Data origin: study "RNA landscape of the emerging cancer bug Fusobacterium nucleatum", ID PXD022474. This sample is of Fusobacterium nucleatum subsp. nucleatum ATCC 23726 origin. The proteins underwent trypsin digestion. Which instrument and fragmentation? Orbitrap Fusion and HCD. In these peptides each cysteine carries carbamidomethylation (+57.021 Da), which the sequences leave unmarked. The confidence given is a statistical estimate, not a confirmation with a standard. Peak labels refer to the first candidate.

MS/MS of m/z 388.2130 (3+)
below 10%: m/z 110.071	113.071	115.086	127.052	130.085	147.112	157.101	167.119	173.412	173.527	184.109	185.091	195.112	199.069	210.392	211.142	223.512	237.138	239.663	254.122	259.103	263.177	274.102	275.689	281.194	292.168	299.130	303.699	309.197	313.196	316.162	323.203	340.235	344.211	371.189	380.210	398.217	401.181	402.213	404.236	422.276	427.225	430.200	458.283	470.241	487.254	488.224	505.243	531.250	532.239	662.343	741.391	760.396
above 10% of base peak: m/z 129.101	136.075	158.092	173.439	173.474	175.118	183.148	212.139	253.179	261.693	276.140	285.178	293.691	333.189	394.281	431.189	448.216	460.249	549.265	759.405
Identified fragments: {"158.092": "y1-NH3", "175.118": "y1", "212.139": "b2-CH4SO", "274.102": "internal TN(deam)G", "276.140": "b2", "316.162": "y3-NH3", "333.189": "y3", "340.235": "b3-CH4SO", "380.210": "y7²⁺", "404.236": "b3", "430.200": "y4-H2O", "431.189": "y4-NH3", "448.216": "y4", "531.250": "y5-H2O", "532.239": "y5-NH3", "549.265": "y5", "662.343": "y6", "741.391": "y7-H2O", "759.405": "y7"}
Proposed sequence: KM(ox)KPITN(deam)GTR
ID confidence: near certain, 99%
Elemental formula: C48H87N15O16S; Theoretical neutral mass: 1161.6176 Da; Share of listed intensity explained: 46%; Backbone bonds with an ion: 7 of 9; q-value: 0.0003; Protein match: Large ribosomal subunit protein uL2 (rplB, Q8RIF8); Measured neutral mass: 1161.617 Da; Residues the ladder does not order: K1-M2, G8-T9